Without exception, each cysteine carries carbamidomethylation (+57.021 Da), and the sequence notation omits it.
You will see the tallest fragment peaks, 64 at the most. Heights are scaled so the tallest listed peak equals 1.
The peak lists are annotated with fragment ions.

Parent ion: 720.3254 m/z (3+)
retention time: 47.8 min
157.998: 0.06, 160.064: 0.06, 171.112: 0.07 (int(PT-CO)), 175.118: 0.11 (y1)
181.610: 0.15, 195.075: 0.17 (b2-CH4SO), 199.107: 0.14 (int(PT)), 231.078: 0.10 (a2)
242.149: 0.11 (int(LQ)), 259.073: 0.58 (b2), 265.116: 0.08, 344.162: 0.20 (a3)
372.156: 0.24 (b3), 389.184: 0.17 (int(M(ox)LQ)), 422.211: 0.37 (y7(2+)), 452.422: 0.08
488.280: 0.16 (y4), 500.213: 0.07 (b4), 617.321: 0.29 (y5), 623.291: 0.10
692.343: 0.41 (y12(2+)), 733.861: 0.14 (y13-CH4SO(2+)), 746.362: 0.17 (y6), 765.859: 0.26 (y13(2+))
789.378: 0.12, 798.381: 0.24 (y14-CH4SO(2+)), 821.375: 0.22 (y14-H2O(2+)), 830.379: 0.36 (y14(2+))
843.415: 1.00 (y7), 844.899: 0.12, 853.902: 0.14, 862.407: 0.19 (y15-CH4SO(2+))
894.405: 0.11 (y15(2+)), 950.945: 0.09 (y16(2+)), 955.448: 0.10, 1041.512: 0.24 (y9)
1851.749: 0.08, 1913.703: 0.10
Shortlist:
1) (pyro)-QM(ox)LQEM(ox)GREPTPEELAER (99%)
PTMs: cyclisation to pyroglutamate on the N-terminus, oxidation on M2 and oxidation on M6; Elemental formula: C88H143N25O34S2; Mass error: -5.9 ppm; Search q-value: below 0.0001; Measured neutral mass: 2157.954 Da

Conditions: Enzyme used for proteolysis: trypsin. Instrument = Orbitrap Fusion Lumos; fragmentation = HCD.